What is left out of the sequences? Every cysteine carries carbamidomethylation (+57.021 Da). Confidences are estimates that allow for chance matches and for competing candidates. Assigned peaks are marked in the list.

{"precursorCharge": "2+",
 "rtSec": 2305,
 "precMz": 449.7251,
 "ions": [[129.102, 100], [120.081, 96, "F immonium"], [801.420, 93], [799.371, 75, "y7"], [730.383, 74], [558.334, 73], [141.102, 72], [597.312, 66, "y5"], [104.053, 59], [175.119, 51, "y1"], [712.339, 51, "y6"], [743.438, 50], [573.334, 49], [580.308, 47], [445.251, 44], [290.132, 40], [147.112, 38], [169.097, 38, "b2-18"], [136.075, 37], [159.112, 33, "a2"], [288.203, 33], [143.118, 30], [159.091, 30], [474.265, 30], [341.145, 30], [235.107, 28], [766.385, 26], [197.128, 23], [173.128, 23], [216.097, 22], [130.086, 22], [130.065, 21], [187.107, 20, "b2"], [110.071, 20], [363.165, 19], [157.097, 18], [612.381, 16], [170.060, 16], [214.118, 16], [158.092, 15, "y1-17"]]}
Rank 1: VSDFGFAR
Probability: 99%
Modified residues: none
Elemental formula: C41H59N11O12
Calculated mass: 897.4345 Da
Share of listed intensity explained: 27%
Cleavages seen: 4 of 7
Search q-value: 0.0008
Measured neutral mass: 897.436 Da
Residues whose order the peaks leave open: F4-A7
Probably co-isolated: GVGIVGIER, 2+, precursor 450.27. Ions: b2 157.097, b3 214.118, y4 474.265, y5 573.334, y7 743.438

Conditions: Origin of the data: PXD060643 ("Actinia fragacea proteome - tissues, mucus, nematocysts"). Sample species: Actinia fragacea. Conditions of this sample: material: nematocysts; extract: SDT buffer protein extract, trypsin digest. The proteins were cleaved with trypsin. Acquired on Q Exactive HF.